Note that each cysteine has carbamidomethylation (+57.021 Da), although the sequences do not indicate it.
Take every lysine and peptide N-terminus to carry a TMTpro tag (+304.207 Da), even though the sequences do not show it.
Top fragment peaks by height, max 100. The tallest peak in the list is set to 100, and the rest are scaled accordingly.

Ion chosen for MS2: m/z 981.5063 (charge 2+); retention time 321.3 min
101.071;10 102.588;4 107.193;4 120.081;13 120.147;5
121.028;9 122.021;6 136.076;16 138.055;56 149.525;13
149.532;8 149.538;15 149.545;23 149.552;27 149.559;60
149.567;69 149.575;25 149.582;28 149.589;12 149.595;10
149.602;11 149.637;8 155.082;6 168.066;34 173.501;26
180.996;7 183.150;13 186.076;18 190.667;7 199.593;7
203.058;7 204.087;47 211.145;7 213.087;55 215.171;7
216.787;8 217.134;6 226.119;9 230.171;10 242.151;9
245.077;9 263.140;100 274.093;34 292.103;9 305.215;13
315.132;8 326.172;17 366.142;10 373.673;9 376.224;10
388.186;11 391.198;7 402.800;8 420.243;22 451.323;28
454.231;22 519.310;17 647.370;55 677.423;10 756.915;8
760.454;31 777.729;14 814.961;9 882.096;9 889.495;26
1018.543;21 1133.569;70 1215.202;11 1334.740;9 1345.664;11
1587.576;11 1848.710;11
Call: DVQLEEDPDLQLPF (almost certain)
PTMs: only the fixed ones; Explained intensity: 31%; Bond coverage: 9 of 13; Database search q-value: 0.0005; Source protein: Afadin (Afdn, Q9QZQ1); Protein positions: 920-933; Organism: Mus musculus; Precursor neutral mass: 1960.998 Da; Termini: one end was not made by the enzyme; Order not fixed by the main ion series: P8-Q11, P13-F14
Peak assignments: 263.140: y2 | 376.224: y3 | 420.243: b1 | 519.310: b2 | 647.370: b3 | 760.454: b4 | 889.495: b5 | 1018.543: b6 | 1133.569: b7 | 326.172: PDL internal | 454.231: PDLQ internal | 101.071: immonium Q | 120.081: immonium F | 305.215: intact tag

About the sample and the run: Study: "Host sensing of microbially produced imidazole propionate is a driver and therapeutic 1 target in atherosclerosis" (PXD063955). Material from Mus musculus was analysed. Digest: trypsin. Spectra from Orbitrap Fusion, fragmentation method HCD.